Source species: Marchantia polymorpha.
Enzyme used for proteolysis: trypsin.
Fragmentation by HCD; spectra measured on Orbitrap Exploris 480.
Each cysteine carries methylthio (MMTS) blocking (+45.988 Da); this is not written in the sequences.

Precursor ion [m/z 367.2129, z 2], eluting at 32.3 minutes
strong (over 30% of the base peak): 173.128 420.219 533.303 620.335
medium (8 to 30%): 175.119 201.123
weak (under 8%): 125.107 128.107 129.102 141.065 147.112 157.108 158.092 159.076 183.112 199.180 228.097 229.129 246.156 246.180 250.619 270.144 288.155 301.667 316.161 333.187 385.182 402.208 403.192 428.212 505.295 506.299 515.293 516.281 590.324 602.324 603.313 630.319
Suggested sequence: ISISSAR, probability 99%
PTMs: none; Chemical formula: C30H56N10O11; Theoretical neutral mass: 732.4130 Da; Mass error: -2.4 ppm; Cleavages seen: 6 of 6; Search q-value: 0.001
Marked peaks: 141.065 [int. SA-H2O], 157.108 [y1-H2O], 158.092 [y1-NH3], 159.076 [int. SA], 173.128 [a2], 175.119 [y1], 183.112 [b2-H2O], 201.123 [b2], 229.129 [y2-NH3], 246.156 [y2], 270.144 [int. SIS-H2O], 288.155 [int. SIS], 301.667 [y6-H2O^2], 316.161 [y3-NH3], 333.187 [y3], 402.208 [y4-H2O], 403.192 [y4-NH3], 420.219 [y4], 515.293 [y5-H2O], 516.281 [y5-NH3], 533.303 [y5], 602.324 [y6-H2O], 603.313 [y6-NH3], 620.335 [y6]